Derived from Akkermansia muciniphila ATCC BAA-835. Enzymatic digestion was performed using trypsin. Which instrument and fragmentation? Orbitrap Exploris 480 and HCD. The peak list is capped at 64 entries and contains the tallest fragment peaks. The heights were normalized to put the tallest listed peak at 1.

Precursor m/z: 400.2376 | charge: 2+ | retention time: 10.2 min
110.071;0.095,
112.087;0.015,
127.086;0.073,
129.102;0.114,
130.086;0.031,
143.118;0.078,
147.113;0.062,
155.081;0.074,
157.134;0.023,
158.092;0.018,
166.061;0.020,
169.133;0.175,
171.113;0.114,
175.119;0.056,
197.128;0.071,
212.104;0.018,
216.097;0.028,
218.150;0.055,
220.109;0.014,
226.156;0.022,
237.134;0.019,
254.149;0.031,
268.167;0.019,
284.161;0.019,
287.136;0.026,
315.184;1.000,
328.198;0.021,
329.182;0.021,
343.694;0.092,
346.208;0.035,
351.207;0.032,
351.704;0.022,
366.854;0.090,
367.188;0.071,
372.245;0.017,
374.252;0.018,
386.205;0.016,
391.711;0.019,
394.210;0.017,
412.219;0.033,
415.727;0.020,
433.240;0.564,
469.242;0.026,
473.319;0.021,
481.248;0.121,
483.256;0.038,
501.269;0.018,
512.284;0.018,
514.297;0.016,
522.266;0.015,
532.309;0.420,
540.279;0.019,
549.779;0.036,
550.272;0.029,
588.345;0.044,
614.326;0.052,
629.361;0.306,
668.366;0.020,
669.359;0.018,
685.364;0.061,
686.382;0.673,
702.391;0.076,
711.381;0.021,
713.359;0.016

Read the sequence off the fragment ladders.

Charge 2+ and m/z 400.2376 put the neutral mass of the precursor at 798.461 Da.

Reading the y ions from the C-terminus, with water plus a proton (19.018) as the start:
y1 147.113: +128.095 = K
y2 218.150: +71.037 = A
y3 346.208: +128.058 = Q
y4 433.240: +87.032 = S
y5 532.309: +99.069 = V
y6 629.361: +97.052 = P
y7 686.382: +57.021 = G
End of the y ladder to MH+: 113.09 = L/I

b ions in order from the N-terminus, measured from a proton (1.007):
b2 171.113: +170.106 = a gap that may be A + V, or G + L/I (this step gives no order)
b3 268.167: +97.054 = P

The assignment is LGPVSQAK, and calculation gives its mass as 798.460 Da. The ladders do not distinguish L from I.

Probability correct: 0.99
Fragment ions: 127.086 [internal GP-CO], 129.102 [y1-H2O], 130.086 [y1-NH3], 143.118 [a2], 147.113 [y1], 155.081 [internal GP], 169.133 [internal PV-CO], 171.113 [b2], 197.128 [internal PV], 216.097 [internal SQ], 218.150 [y2], 254.149 [internal GPV], 268.167 [b3], 284.161 [internal PVS], 287.136 [internal SQA], 315.184 [y6^2], 328.198 [y3-H2O], 329.182 [y3-NH3], 343.694 [y7^2], 346.208 [y3], 386.205 [internal VSQA], 412.219 [internal PVSQ], 433.240 [y4], 483.256 [internal PVSQA], 514.297 [y5-H2O], 532.309 [y5], 629.361 [y6], 668.366 [y7-H2O], 669.359 [y7-NH3], 686.382 [y7]